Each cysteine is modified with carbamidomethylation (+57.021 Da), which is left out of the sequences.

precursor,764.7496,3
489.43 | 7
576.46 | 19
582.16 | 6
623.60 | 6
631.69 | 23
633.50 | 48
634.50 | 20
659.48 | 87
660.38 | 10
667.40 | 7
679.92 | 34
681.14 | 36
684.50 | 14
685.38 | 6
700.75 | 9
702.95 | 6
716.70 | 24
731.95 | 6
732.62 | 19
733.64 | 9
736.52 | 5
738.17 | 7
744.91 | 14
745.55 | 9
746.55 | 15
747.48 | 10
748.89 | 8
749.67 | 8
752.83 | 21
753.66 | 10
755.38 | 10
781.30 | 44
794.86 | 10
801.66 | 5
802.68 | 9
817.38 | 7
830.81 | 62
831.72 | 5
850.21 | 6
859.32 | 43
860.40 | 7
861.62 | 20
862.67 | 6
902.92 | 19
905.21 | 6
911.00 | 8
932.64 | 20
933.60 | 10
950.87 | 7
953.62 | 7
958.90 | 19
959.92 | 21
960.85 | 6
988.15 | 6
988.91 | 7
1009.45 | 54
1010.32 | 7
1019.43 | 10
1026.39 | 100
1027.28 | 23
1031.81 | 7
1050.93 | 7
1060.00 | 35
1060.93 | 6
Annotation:
y4: 489.43
y5: 576.46
b11 2+: 582.16
b12 2+: 631.69
y6: 633.50
y6 iso1: 634.50
b13 2+: 681.14
y14 2+: 700.75
b14 2+: 716.70
y7: 732.62
y7 iso1: 733.64
a7: 736.52
b7-H2O: 746.55
b15 2+: 781.30
b16 2+: 830.81
b17 2+: 859.32
y8: 861.62
y8 iso1: 862.67
b18 2+: 902.92
y9: 932.64
y9 iso1: 933.60
b19 2+ or y19 2+: 959.92
b20 2+: 1009.45
y10: 1031.81
b21 2+: 1060.00
Possible peptides:
  YPIVPGHEIVGVVAEVGSNVTR (prob. 99%)
Mods: none; Chemical formula: C103H166N28O31; Precursor error: -0.2 ppm; Intensity explained: 52%; Bond coverage: 11 of 21; Residues the ladder does not order: Y1-E8, I9-G11, N19-V20

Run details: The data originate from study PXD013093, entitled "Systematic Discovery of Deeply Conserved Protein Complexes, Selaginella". Organism: Selaginella moellendorffii. The sample: run type: fraction series; material: green tissue; extract: native protein extract, size exclusion chromatography; fraction: SEC fraction 30. Protease: trypsin. Spectra were acquired on Orbitrap Fusion Lumos. Fragment tolerance: 0.5 m/z.